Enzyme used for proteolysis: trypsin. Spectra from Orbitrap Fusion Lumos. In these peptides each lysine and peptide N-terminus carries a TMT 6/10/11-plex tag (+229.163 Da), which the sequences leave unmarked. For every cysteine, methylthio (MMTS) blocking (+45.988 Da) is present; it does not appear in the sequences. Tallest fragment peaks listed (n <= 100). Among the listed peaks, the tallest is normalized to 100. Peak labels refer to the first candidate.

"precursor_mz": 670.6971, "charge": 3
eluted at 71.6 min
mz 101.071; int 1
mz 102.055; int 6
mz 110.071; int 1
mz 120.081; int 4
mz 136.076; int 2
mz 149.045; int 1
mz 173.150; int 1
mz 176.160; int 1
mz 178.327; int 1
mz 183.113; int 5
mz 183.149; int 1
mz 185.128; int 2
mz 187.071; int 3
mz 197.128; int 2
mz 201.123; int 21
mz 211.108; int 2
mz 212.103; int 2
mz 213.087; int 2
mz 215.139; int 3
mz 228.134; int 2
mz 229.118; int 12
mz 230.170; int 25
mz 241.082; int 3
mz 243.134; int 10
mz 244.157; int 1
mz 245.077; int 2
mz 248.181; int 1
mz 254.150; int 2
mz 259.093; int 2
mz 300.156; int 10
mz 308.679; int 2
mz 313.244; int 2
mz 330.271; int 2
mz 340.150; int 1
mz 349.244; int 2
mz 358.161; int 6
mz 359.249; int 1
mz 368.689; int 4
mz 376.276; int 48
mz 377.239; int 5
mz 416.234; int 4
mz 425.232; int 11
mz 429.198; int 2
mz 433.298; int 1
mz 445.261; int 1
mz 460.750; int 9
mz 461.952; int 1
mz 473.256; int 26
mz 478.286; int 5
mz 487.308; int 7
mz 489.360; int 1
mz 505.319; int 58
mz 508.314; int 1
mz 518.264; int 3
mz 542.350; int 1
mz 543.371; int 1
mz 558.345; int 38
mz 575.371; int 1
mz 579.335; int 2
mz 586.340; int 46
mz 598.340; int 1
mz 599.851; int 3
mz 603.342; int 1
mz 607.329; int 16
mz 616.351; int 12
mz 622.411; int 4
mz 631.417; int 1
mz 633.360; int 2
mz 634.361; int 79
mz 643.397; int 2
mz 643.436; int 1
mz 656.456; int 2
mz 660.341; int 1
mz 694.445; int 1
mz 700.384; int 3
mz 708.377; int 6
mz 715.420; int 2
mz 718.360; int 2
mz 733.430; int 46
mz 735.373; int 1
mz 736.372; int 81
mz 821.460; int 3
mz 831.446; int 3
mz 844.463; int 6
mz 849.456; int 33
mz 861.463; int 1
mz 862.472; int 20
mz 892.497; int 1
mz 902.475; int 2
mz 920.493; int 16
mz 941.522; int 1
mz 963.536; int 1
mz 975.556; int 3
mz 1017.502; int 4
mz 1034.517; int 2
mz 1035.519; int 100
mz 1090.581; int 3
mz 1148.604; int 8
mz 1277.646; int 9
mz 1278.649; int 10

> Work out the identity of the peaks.
376.276: y1 +K, 505.319: y2 +E, 634.361: y3 +E, 733.430: y4 +V, 862.472: y5 +Q(deam), 975.556: y6 +L, 1090.581: y7 +D, 377.239: b1 +F, 478.286: b2 +T, 607.329: b3 +E, 736.372: b4 +E, 849.456: b5 +L, 920.493: b6 +A, 1035.519: b7 +D, 1148.604: b8 +L, 1277.646: b9 +Q(deam), 359.249: y1-NH3, 487.308: y2-H2O, 244.157: y2-H2O(2+), 616.351: y3-H2O, 308.679: y3-H2O(2+), 715.420: y4-H2O, 844.463: y5-H2O, 718.360: b4-H2O, 831.446: b5-H2O, 902.475: b6-H2O, 1017.502: b7-H2O, 349.244: a1, 579.335: a3, 708.377: a4, 821.460: a5, 892.497: a6, 185.128: internal LA, 187.071: internal AD, 201.123: internal DL-CO, 215.139: internal EL-CO, 229.118: internal DL, 241.082: internal EE-H2O, 243.134: internal EL, 259.093: internal EE, 300.156: internal LAD, 358.161: internal DLQ(deam), 429.198: internal ELAD, 102.055: Imm-E, 120.081: Imm-F, 230.170: tag ion, 1278.649: b9 iso1

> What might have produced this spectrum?
FTEELADLQ(deam)VEEK (confidence 0.99)

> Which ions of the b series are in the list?
b1, b2, b3, b4, b5, b6, b7, b8 and b9.